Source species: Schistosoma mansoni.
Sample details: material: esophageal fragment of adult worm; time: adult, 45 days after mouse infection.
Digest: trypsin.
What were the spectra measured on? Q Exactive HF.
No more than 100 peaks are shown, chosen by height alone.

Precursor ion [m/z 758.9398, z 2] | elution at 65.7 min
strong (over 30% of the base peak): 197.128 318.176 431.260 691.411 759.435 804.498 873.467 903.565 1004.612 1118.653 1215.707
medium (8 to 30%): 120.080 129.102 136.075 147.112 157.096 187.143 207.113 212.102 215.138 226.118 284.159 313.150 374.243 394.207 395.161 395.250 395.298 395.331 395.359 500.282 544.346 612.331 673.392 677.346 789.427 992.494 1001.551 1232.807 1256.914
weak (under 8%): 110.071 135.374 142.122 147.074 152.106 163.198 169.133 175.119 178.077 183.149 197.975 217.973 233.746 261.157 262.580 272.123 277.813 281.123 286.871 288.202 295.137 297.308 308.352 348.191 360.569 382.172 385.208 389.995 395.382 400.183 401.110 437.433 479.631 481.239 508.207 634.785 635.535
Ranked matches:
1) LTSPNTVIFLIGNK [very high]
Modified residues: none
Elemental formula: C70H117N17O20
Theoretical neutral mass: 1515.8661 Da
Matched intensity: 54%
Bonds covered: 12 of 13
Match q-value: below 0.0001
From protein: Ras-related protein Rab-14 (C4PY91)
Taxon: Schistosoma mansoni
Neutral mass: 1515.865 Da
Order not shown by the fragments: L1-T2
What each peak is: 147.112 y1 | 261.157 y2 | 318.176 y3 | 431.260 y4 | 544.346 y5 | 691.411 y6 | 804.498 y7 | 903.565 y8 | 1004.612 y9 | 1118.653 y10 | 1215.707 y11 | 215.138 b2 | 129.102 y1-H2O | 197.128 b2-H2O | 284.159 b3-H2O | 187.143 a2 | 212.102 internal PN | 295.137 internal PNT-H2O | 313.150 internal PNT | 374.243 internal IFL | 400.183 internal TSPN | 120.080 F immonium